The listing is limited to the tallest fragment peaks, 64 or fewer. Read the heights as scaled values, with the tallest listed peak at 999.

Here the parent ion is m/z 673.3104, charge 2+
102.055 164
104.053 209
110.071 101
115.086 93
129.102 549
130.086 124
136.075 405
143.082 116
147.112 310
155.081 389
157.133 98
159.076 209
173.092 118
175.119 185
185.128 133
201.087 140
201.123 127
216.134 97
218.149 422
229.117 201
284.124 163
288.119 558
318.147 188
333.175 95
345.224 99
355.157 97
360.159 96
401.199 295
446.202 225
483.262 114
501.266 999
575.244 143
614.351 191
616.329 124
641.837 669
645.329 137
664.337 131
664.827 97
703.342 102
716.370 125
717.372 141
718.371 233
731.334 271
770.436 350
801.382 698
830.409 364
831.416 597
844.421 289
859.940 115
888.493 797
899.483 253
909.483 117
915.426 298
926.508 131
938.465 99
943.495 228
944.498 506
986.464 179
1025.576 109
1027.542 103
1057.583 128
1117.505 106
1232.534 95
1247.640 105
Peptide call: IDMANPNMHFR
Assignment confidence: firm
Molecular formula: C57H88N18O16S2
Calculated monoisotopic mass: 1344.6067 Da
Precursor mass error: -0.3 ppm
Intensity explained: 17%
Backbone bonds with an ion: 6 of 10
Residues the ladder does not order: P6-F10
Peak assignments: 104.05 [immonium M], 110.07 [immonium H], 175.12 [y1], 201.12 [a2], 229.12 [b2], 360.16 [b3], 401.20 [y6(2+)], 801.38 [y6], 915.43 [y7], 986.46 [y8], 1117.51 [y9], 1232.53 [y10]
Another precursor seems to contribute: TGEIINADINQR, charge 2, m/z 672.35; its peaks: 159.08 [b2], 288.12 [b3], 645.33 [y5], 716.37 [y6], 830.41 [y7], 943.50 [y8]

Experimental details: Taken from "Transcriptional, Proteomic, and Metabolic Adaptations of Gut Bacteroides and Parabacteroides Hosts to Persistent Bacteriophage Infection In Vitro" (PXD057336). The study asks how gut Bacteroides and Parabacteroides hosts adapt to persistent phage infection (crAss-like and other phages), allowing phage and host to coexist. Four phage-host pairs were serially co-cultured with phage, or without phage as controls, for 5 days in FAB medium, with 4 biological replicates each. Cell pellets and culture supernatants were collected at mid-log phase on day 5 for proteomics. Protease for the digest: trypsin. MS/MS on Orbitrap Exploris 480, fragmentation by HCD.